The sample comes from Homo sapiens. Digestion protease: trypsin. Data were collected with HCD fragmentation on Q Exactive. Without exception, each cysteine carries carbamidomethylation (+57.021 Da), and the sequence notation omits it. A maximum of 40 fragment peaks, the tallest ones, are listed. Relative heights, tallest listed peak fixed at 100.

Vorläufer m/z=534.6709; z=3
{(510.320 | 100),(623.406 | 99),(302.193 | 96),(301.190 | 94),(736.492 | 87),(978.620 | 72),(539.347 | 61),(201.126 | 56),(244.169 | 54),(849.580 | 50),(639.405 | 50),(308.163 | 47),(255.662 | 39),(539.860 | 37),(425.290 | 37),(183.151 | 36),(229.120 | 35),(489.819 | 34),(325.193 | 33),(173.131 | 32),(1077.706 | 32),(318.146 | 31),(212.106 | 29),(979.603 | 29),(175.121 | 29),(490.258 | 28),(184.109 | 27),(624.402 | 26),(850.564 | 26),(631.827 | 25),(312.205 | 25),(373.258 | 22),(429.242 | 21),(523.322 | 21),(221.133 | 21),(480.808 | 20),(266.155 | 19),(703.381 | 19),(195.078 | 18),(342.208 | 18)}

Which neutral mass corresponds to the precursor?
Using (m/z − 1.00728) × 3, the mass is 1600.991 Da.

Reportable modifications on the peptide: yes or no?
None to report.

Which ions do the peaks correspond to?
175.121 = y1 +R | 373.258 = y3 +VV | 510.320 = y4 +H | 255.662 = y4^2 | 623.406 = y5 +L | 312.205 = y5^2 | 736.492 = y6 +I | 849.580 = y7 +I | 425.290 = y7^2 | 978.620 = y8 +E | 489.819 = y8^2 | 1077.706 = y9 +V | 539.347 = y9^2 | 639.405 = y11^2 +SL | 212.106 = b2 +NP | 325.193 = b3 +L | 979.603 = b9 | 480.808 = y8-H2O^2 | 195.078 = b2-NH3 | 308.163 = b3-NH3 | 184.109 = a2 | 173.131 = int(LS-CO) | 201.126 = int(LS) | 229.120 = int(VE) | 342.208 = int(LVE) | 429.242 = int(SLVE)

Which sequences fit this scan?
NPLSLVEIILHVVR
Match confidence: almost certain, 99%